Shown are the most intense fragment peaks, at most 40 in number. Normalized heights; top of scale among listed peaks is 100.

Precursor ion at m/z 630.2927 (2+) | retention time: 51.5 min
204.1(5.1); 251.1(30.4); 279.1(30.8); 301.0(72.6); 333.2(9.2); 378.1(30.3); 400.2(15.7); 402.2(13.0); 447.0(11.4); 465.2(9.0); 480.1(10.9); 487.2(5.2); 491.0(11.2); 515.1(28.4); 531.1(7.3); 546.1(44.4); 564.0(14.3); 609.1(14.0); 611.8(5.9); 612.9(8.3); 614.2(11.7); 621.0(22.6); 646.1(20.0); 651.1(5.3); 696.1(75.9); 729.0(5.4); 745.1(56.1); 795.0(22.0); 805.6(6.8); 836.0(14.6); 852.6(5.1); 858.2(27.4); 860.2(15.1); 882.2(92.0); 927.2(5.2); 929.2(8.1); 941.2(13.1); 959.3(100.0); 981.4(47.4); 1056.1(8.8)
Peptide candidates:
  DYVSVSEFEGK [0.99]
Precursor mass error: -0.7 ppm; Backbone bonds with an ion: 8 of 10; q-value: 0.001; Measured neutral mass: 1258.571 Da
Peak annotations: 204.1 [y2], 251.1 [a2], 279.1 [b2], 333.2 [y3], 378.1 [b3], 447.0 [b4-H2O], 465.2 [b4], 480.1 [y4], 491.0 [y9++], 546.1 [b5-H2O], 564.0 [b5], 609.1 [y5], 621.0 [p-H2O++], 651.1 [b6], 696.1 [y6], 795.0 [y7], 882.2 [y8], 927.2 [b8], 981.4 [y9], 1056.1 [b9]

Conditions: Protease for the digest: trypsin. Fragmentation by CID; spectra measured on Orbitrap Fusion Lumos. Fragment m/z values are accurate only to about 0.5.